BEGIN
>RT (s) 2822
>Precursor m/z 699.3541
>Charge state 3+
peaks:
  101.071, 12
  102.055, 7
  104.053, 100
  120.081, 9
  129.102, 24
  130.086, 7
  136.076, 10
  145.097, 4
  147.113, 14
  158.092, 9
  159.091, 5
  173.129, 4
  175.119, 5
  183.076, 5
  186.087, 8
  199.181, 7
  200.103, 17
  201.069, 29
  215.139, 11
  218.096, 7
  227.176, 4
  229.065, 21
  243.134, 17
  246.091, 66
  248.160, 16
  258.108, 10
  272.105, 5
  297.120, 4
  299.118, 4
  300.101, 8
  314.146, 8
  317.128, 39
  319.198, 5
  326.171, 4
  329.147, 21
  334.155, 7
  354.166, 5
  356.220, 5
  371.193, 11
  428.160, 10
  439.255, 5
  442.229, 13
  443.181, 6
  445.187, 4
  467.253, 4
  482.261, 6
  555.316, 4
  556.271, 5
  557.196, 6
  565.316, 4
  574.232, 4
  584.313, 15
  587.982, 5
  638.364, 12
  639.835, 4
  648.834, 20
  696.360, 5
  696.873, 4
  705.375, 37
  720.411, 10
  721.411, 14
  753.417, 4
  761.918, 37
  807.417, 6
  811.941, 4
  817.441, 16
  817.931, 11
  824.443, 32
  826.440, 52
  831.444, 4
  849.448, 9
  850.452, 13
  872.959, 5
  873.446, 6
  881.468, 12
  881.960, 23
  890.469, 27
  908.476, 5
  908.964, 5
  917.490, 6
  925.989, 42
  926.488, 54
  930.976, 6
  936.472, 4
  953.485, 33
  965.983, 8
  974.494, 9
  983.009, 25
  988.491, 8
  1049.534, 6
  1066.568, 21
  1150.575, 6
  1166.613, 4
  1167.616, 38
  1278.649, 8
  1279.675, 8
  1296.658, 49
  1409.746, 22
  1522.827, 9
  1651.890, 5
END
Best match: MNAQELIETLEWRYATK [0.99]
Molecular formula: C93H146N24O29S; Precursor error: -0.2 ppm; Intensity explained: 81%; From protein: Nitroreductase (Amuc_1440, B2UKY9)
Fragment matches: Imm-M 104.053; b2 246.091; y15++ iso1 926.488; y13++ 826.440; y10 1296.658; y15++ 925.989; b3 317.128; y9 1167.616; y12++ 761.918; y11++ 705.375; y7 953.485; y6 824.443; y14++ 890.469; y16++ 983.009; y1-H2O 129.102; y14-NH3++ 881.960; y11 1409.746; y8 1066.568; b2-NH3 229.065; internal-AQE 329.147; y10++ 648.834; internal-EL 243.134; internal-AQ 200.103; y2 248.160; y13-H2O++ 817.441; y9++ 584.313; y1 147.113; internal-AQEL 442.229; y5 638.364; Imm-Q 101.071; y14-H2O++ 881.468; y13-NH3++ 817.931; internal-TL 215.139; internal-QEL 371.193; internal-QE 258.108; b4-NH3 428.160; Imm-Y 136.076; y16-NH3++ 974.494; internal-NA-CO 158.092; y12 1522.827; internal-NA 186.087; y10-H2O 1278.649; internal-NAQ 314.146; b3-NH3 300.101; Imm-E 102.055; a2 218.096; y1-NH3 130.086; internal-LI-CO 199.181; y6-NH3 807.417; y8-NH3 1049.534; y4 482.261; internal-ELI 356.220; y3 319.198; Imm-W 159.091; y10-H2O++ 639.835; b5 574.232; internal-LI 227.176; b4 445.187; b3-H2O 299.118

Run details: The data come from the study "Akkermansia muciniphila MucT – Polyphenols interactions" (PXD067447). The sample derives from Akkermansia muciniphila ATCC BAA-835. Experimental condition: strain: MucT (ATCC BAA-835); material: cells; medium: basal medium; treatment: vehicle control; time: 12 h. The digesting enzyme was trypsin. Which instrument and fragmentation? Orbitrap Exploris 480 and HCD.